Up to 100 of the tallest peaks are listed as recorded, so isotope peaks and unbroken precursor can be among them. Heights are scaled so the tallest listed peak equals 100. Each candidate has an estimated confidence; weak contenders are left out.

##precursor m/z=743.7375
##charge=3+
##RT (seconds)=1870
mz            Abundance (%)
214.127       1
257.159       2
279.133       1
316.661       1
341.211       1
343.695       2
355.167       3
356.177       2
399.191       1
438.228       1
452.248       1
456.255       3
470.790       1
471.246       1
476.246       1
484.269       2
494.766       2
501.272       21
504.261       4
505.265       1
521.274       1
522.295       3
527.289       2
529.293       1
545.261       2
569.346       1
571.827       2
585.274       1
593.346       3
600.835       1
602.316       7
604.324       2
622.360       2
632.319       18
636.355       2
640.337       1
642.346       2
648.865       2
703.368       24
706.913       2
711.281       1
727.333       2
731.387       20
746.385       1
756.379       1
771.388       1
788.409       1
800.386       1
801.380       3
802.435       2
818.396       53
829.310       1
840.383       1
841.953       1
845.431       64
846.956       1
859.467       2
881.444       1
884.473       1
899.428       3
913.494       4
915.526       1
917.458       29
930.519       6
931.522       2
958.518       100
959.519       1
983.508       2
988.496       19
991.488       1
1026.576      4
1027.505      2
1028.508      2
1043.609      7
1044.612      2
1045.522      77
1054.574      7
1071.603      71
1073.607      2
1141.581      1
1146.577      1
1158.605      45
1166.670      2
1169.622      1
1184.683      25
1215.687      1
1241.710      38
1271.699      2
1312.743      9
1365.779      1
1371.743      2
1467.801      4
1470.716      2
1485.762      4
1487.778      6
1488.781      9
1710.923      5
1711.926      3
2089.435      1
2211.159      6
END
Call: RSPYQVNLLIGAVDTTPEQK (near certain, 99%)
Modified residues: none
Calculated mass: 2228.1801 Da
Mass error: +4.7 ppm
Share of listed intensity explained: 85%
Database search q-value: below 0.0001
Order not shown by the fragments: R1-Y4, E18-K20
Marked peaks:
m/z 316.66: b_5^2
m/z 471.25: b_8-NH3^2
m/z 501.27: y_4
m/z 504.26: b_4
m/z 505.27: b_4 isotope
m/z 527.29: b_9-H2O^2
m/z 602.32: y_5
m/z 604.32: a_5
m/z 632.32: b_5
m/z 636.36: y_12^2
m/z 703.37: y_6
m/z 731.39: b_6
m/z 800.39: y_7-H2O
m/z 801.38: y_7-NH3
m/z 818.40: y_7
m/z 845.43: b_7
m/z 913.49: b_17^2
m/z 917.46: y_8
m/z 930.52: a_8
m/z 931.52: a_8 isotope
m/z 958.52: b_8
m/z 959.52: b_8 isotope
m/z 988.50: y_9
m/z 1027.51: y_10-H2O
m/z 1028.51: y_10-NH3
m/z 1043.61: a_9
m/z 1044.61: a_9 isotope
m/z 1045.52: y_10
m/z 1054.57: b_9-NH3
m/z 1071.60: b_9
m/z 1141.58: y_11-NH3
m/z 1158.61: y_11
m/z 1166.67: b_10-H2O
m/z 1184.68: b_10
m/z 1241.71: b_11
m/z 1271.70: y_12
m/z 1312.74: b_12
m/z 1710.92: b_16-H2O
m/z 1711.93: b_16-H2O isotope

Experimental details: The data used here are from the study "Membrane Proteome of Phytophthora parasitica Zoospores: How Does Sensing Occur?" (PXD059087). Sample from Phytophthora nicotianae. Enzyme: trypsin. Data acquired on timsTOF Pro.